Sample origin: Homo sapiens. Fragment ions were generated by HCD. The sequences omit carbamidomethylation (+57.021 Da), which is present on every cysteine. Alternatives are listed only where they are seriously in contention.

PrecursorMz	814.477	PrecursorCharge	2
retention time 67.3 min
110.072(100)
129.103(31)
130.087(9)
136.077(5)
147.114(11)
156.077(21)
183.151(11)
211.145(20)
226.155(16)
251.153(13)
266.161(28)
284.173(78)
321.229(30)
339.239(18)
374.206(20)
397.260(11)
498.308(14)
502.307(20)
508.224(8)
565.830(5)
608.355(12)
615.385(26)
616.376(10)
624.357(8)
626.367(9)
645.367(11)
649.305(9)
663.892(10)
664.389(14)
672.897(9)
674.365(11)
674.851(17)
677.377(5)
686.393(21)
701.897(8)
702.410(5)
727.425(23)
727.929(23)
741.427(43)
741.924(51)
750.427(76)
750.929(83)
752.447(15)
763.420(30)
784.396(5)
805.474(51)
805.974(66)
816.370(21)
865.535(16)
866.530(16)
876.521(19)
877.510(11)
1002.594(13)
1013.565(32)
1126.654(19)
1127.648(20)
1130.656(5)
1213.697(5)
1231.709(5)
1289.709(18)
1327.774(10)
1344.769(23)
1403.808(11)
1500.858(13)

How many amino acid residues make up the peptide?
Length: 13 residues.

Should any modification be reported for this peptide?
No, none to report.

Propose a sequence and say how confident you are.
- KPLYLHLHQTLHK, near certain, 99%

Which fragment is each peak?
110.072 [immonium H]; 129.103 [y1-H2O+]; 130.087 [y1-NH3+]; 136.077 [immonium Y]; 147.114 [y1+]; 183.151 [int(PL-CO)]; 211.145 [int(PL)]; 226.155 [b2+]; 251.153 [int(LH)]; 266.161 [y2-H2O+]; 284.173 [y2+]; 321.229 [b3-H2O+]; 339.239 [b3+]; 374.206 [int(PLY)]; 397.260 [y3+]; 498.308 [y4+]; 502.307 [b4+]; 565.830 [b9++]; 608.355 [y5-H2O+]; 615.385 [b5+]; 624.357 [int(PLYLH)]; 626.367 [y5+]; 645.367 [y10++]; 663.892 [b11-H2O++]; 664.389 [b11-NH3++]; 672.897 [b11++]; 701.897 [y11++]; 741.427 [b12++]; 741.924 [y12-NH3++]; 750.427 [y12++]; 750.929 [y12++ isotope]; 752.447 [b6+]; 763.420 [y6+]; 805.474 [prec-H2O++]; 805.974 [prec-NH3++]; 865.535 [b7+]; 876.521 [y7+]; 1002.594 [b8+]; 1013.565 [y8+]; 1126.654 [y9+]; 1127.648 [y9+ isotope]; 1130.656 [b9+]; 1213.697 [b10-H2O+]; 1231.709 [b10+]; 1289.709 [y10+]; 1327.774 [b11-NH3+]; 1344.769 [b11+]

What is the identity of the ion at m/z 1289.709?
Ion: y10+. m/z: 1289.709. Corresponds to the last 10 residues (YLHLHQTLHK), charge 1+.

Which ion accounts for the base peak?
Ion: immonium H. m/z: 110.072. Corresponds to the immonium ion of histidine.